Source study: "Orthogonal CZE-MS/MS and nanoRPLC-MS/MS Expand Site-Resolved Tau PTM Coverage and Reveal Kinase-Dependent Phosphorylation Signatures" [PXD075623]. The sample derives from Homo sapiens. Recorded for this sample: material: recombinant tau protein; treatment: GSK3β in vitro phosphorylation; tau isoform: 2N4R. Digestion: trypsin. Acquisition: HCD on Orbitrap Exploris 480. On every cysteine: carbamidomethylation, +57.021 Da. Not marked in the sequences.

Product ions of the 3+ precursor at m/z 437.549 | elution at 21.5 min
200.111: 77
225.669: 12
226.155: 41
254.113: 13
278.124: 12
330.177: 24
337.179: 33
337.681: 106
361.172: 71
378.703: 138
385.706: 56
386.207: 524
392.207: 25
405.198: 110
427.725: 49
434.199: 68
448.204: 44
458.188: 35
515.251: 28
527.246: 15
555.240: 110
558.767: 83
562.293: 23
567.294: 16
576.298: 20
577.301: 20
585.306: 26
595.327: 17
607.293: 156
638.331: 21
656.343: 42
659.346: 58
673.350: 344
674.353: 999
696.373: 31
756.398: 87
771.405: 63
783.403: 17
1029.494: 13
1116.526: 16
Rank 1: PPSSGEPPKSGDR (confidence 99%)
Molecular formula: C54H87N17O21; Matched intensity: 26%; Cleavages seen: 7 of 12; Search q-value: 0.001; Taxon: Homo sapiens; Neutral mass: 1309.625 Da; Peptide ends: one end was not made by the enzyme; Stretches of unproven order: S4-E6, S10-R13
Ions assigned: 607.29 [y12++], 378.70 [y7++], 555.24 [b6], 405.20 [y12+++], 756.40 [y7], 558.77 [y11++], 434.20 [y4], 659.35 [y6], 458.19 [int PSSGE], 515.25 [y10++], 330.18 [y6++], 562.29 [y5], 1116.53 [y11], 527.25 [a6], 1029.49 [y10]